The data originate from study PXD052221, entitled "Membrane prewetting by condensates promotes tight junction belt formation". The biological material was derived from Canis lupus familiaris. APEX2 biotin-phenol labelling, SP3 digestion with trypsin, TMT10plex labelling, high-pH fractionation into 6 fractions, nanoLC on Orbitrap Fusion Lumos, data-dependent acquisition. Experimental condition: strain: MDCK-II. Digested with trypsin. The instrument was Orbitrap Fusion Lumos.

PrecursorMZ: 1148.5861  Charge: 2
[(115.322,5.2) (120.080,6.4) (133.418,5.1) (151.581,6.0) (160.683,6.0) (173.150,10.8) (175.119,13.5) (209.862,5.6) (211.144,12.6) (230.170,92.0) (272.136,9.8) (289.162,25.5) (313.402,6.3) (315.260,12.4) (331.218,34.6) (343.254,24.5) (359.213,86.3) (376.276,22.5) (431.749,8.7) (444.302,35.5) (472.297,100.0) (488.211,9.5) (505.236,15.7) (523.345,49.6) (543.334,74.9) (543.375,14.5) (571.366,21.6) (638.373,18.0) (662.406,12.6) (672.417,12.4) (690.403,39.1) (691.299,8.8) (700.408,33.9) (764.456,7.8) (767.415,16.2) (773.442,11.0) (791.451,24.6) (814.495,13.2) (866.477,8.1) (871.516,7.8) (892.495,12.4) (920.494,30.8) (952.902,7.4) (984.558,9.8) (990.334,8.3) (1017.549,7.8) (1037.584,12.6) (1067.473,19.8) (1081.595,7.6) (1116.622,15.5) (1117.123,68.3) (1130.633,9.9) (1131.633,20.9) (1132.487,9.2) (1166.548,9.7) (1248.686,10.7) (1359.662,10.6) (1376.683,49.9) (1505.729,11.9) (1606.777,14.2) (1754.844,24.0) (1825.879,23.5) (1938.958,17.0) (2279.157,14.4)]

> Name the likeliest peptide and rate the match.
(tmt)-ELAFTEPLVTFQGESENR
Confidence in the match: secure, 99%

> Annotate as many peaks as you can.
y1 175.12, y2 289.16, y4 505.24, y6 691.30, y9 1067.47, y10 1166.55, y12 1376.68, y13 1505.73, y14 1606.78, b1 359.21, b2 472.30, b3 543.33, b4 690.40, b5 791.45, b6 920.49, b7 1017.55, b8 1130.63, y2-NH3 272.14, y4-NH3 488.21, y12-NH3 1359.66, b5-H2O 773.44, a1 331.22, a2 444.30, a4 662.41, a6 892.50, internal PL 211.14, immonium F 120.08, intact tag 230.17